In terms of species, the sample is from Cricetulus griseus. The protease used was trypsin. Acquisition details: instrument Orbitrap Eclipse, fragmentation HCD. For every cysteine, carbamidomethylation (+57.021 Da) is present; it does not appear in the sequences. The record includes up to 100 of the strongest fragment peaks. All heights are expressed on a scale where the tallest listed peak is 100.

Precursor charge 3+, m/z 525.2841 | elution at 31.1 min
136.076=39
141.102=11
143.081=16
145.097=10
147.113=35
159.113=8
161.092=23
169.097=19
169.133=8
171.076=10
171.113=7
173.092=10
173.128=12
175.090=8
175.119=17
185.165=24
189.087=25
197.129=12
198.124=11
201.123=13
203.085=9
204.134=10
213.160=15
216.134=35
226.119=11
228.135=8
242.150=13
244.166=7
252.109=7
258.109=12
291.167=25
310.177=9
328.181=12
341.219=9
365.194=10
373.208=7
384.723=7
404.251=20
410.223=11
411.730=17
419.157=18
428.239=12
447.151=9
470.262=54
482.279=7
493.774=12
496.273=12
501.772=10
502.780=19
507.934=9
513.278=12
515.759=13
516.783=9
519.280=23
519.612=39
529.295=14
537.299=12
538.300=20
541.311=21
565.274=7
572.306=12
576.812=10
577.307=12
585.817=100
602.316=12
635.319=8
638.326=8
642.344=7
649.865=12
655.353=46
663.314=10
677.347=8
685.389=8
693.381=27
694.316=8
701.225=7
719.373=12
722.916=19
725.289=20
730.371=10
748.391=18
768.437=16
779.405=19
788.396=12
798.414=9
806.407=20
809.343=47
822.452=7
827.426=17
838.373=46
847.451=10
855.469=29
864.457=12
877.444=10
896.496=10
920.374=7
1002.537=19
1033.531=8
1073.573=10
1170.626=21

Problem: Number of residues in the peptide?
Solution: Peptide length = 15 residues.

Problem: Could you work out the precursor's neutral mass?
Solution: By the relation M = (m/z − 1.00728) × 3, M is 1572.830 Da.

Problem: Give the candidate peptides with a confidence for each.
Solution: STSKPAFSINHLSGK - confident

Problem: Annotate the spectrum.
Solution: 147.113 = y1 | 204.134 = y2 | 291.167 = y3 | 404.251 = y4 | 541.311 = y5 | 655.353 = y6 | 328.181 = y6^2+ | 768.437 = y7 | 384.723 = y7^2+ | 855.469 = y8 | 428.239 = y8^2+ | 1002.537 = y9 | 501.772 = y9^2+ | 1073.573 = y10 | 1170.626 = y11 | 585.817 = y11^2+ | 649.865 = y12^2+ | 693.381 = y13^2+ | 496.273 = y14^3+ | 189.087 = b2 | 572.306 = b6 | 719.373 = b7 | 806.407 = b8 | 1033.531 = b10 | 642.344 = b12^2+ | 638.326 = y6-NH3 | 576.812 = y11-H2O^2+ | 577.307 = y11-NH3^2+ | 171.076 = b2-H2O | 258.109 = b3-H2O | 788.396 = b8-H2O | 677.347 = b13-NH3^2+ | 161.092 = a2 | 519.280 = precursor-H2O^3+ | 519.612 = precursor-NH3^3+ | 141.102 = int(PA-CO) | 169.097 = int(PA) | 173.128 = int(SI-CO) | 198.124 = int(SK-H2O) | 201.123 = int(SI) | 216.134 = int(SK) | 228.135 = int(IN) | 252.109 = int(NH) | 365.194 = int(INH)